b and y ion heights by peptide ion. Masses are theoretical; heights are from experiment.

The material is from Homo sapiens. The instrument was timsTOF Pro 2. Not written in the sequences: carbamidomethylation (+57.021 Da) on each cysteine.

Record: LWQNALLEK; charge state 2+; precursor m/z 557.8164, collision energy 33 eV
276.155 <87> y2
389.239 <82> y3
428.229 <100> b3
502.324 <40> y4
573.361 <71> y5
613.309 <57> b5
687.404 <89> y6
815.462 <60> y7
1001.541 <28> y8

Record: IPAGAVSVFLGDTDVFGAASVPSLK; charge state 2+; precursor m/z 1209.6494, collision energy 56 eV
339.203 <96> b4
410.240 <100> b5
444.282 <88> y4
509.308 <65> b6
543.350 <59> y5
596.340 <52> b7
630.382 <100> y6
695.409 <80> b8
701.419 <72> y7
829.478 <72> y9
842.477 <80> b9
955.561 <90> b10
976.546 <49> y10
1012.583 <37> b11
1291.689 <58> y13
1343.684 <52> b14
1406.716 <22> y14

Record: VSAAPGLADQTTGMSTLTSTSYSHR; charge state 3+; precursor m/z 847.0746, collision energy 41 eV
312.178 <51> y2
329.182 <64> b4
483.256 <59> b6
649.305 <100> y5
714.333 <33> y13²⁺
750.353 <17> y6
837.385 <73> y7
938.433 <70> y8
1011.511 <78> b11
1106.021 <94> y21²⁺
1427.658 <99> y13